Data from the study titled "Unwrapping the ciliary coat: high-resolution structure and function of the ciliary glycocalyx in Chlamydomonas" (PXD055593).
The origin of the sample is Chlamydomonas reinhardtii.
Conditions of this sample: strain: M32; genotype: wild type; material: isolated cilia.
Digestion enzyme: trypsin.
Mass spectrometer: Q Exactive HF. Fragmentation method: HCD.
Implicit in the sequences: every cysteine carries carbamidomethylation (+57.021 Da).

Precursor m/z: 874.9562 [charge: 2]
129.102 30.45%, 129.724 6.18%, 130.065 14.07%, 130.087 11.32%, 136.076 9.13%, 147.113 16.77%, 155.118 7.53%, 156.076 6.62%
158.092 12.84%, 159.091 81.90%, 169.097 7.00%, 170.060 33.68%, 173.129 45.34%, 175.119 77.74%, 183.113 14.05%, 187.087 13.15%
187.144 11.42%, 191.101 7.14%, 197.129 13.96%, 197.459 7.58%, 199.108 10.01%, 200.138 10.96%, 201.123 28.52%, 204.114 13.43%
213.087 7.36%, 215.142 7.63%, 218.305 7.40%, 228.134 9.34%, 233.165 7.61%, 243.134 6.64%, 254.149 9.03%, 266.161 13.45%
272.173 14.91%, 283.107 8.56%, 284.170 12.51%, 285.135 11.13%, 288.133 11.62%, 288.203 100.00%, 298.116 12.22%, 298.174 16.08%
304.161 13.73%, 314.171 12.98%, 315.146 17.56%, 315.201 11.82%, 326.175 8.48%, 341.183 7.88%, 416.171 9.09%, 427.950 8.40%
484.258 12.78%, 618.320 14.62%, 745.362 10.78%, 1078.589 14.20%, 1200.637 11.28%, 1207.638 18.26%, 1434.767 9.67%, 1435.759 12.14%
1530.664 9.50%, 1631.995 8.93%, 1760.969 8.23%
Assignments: 175.119: y(1) +R; 288.203: y(2) +I; 618.320: y(6); 1078.589: y(10); 1207.638: y(11) +E; 1434.767: y(13) +NL; 315.146: b(2) +WQ; 158.092: y(1)-NH3; 298.116: b(2)-NH3; 159.091: imm W; 1435.759: y(13) M+1
Putative peptide: WQNLESIFIGSADIR, 90%
Mods: none | Elemental formula: C79H121N21O24 | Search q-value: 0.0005 | Neutral mass: 1747.898 Da